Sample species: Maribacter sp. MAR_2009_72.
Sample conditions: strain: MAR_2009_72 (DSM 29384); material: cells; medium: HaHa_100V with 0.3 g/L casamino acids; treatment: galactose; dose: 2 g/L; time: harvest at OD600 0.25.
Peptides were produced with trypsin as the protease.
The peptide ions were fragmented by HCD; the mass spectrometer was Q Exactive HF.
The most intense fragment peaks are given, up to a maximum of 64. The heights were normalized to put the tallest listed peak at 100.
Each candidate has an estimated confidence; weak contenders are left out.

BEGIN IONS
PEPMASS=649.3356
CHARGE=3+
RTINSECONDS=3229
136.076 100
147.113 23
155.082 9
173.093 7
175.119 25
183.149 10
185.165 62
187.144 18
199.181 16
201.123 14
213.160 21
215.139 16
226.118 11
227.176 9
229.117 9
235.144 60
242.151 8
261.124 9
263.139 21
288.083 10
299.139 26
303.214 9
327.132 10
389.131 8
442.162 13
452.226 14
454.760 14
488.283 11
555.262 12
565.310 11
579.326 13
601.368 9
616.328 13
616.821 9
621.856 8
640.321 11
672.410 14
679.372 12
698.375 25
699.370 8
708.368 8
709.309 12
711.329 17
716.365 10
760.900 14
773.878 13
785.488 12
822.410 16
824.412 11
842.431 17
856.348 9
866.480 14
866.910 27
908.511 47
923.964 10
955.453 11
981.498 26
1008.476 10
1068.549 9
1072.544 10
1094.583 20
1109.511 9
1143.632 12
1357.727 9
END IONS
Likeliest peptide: VYYYDVDDKLALGNAVK [very high]
Modified residues: none; Formula: C90H136N20O28; Precursor error: +0.9 ppm; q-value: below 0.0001; Precursor neutral mass: 1944.985 Da; Residues whose order the peaks leave open: D7-K9, G13-V16
Marked peaks: y1 +K 147.11, y5 488.28, y6 +L 601.37, y7 +A 672.41, y8 +L 785.49, y11 +DDK 1143.63, y12²⁺ +V 621.86, y13 +D 1357.73, y13²⁺ 679.37, y14²⁺ +Y 760.90, y15²⁺ +Y 842.43, y16²⁺ +Y 923.96, b2 +VY 263.14, a2 235.14, int. ALG 242.15, int. YYD 442.16, imm Y 136.08